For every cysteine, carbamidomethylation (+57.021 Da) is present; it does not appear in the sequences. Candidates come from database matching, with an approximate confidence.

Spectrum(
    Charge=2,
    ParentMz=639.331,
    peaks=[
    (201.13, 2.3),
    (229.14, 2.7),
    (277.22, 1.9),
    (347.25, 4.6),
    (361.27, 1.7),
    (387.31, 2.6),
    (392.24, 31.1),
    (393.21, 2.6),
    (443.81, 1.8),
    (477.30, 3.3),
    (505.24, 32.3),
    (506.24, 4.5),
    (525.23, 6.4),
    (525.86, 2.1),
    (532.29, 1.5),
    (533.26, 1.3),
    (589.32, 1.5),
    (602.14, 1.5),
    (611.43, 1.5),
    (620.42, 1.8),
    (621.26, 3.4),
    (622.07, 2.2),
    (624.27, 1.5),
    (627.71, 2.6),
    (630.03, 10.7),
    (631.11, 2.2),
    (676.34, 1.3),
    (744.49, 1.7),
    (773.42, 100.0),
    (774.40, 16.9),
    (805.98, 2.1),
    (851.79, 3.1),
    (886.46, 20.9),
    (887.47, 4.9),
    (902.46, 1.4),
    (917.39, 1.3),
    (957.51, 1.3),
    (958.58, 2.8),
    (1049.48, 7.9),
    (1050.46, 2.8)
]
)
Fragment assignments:
589.32: y4
773.42: y6
387.31: y6^2
886.46: y7
1049.48: y8
525.23: y8^2
229.14: b2
392.24: b3
505.24: b4
201.13: a2
477.30: a4
630.03: parent-H2O^2
393.21: b3 M+1
506.24: b4 M+1
774.40: y6 M+1
887.47: y7 M+1
1050.46: y8 M+1
Top hit: DLYLPSDLWR [0.99]
PTMs: none | Backbone bonds with an ion: 4 of 9 | Observed mass: 1276.647 Da | Stretches of unproven order: D1-L2, P5-S6, D7-R10

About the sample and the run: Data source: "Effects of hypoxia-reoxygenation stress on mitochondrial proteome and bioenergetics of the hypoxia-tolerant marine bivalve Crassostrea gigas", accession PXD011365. The specimen is from Magallana gigas. Experimental condition: material: gill mitochondria; extract: phosphoprotein-enriched mitochondrial proteins. The sample was digested using trypsin. Fragments were measured at unit resolution, so match them within 0.5 m/z.